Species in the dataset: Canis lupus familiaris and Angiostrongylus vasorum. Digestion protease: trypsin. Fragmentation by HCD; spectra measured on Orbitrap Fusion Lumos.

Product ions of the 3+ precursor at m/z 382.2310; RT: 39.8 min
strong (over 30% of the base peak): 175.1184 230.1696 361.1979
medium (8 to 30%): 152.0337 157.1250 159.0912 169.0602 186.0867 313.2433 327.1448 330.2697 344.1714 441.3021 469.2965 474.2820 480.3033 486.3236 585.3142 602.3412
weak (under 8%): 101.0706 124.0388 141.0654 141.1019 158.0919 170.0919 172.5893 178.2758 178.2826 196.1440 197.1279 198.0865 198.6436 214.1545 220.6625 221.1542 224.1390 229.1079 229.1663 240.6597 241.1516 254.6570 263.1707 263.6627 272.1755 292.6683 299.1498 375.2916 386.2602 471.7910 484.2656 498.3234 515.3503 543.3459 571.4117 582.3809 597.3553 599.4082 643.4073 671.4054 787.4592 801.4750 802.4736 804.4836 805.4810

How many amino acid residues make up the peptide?
7 residues in total.

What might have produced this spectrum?
GQK(+229.16)QIWR
Confidence: firm, 98%
Alternative assignments: n/a

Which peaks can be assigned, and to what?
230.1696 -> intact tag; 361.1979 -> y2; 175.1184 -> y1; 169.0602 -> b2-NH3; 159.0912 -> immonium W; 585.3142 -> y4-NH3; 344.1714 -> y2-NH3; 474.2820 -> y3; 186.0867 -> b2; 480.3033 -> y5++; 486.3236 -> int(QK(+229.16)); 602.3412 -> y4; 158.0919 -> a2; 263.6627 -> b3-NH3++; 272.1755 -> b3++; 101.0706 -> immonium Q; 599.4082 -> int(K(+229.16)QI); 543.3459 -> b3; 515.3503 -> a3; 671.4054 -> b4; 471.7910 -> y5-NH3++; 643.4073 -> a4; 263.1707 -> b3-H2O++; 172.5893 -> y2-NH3++

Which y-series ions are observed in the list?
y1, y2, y3, y4 and y5.

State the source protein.
Gelsolin (GSN, Q3SX14, Bos taurus), residues 394 to 400; the same sequence is also encoded elsewhere (other genes: 1).

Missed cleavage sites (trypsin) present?
1 skipped, after K3.

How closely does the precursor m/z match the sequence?
The calculated m/z is 382.2311, so the error is -0.3 ppm.